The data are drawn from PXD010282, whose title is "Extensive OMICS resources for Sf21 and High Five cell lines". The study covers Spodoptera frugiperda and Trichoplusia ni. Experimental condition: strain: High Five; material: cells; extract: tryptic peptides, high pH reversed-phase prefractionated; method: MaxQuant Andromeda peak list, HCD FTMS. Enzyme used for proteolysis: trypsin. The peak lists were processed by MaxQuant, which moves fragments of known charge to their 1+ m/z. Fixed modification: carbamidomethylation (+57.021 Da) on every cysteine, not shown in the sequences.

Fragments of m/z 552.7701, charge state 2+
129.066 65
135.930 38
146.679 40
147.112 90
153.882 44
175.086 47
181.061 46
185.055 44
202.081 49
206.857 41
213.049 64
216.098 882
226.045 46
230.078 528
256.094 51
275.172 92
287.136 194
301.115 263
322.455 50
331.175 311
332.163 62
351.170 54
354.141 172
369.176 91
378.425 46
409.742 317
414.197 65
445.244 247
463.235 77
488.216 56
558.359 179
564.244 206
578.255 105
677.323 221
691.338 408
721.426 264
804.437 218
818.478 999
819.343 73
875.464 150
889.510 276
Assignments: 230.078 -> b2, 691.338 -> y5, 331.175 -> y2-H2O, 301.115 -> b3, 804.437 -> y6, 875.464 -> y7, 578.255 -> y4, 147.112 -> y1, 463.235 -> y3, 414.197 -> b4, 213.049 -> b2-NH3, 332.163 -> y2-NH3, 202.081 -> a2
Candidates, best first: {"DNALLDNW(ox)K": "likely, 75%"}
Measured neutral mass: 1103.526 Da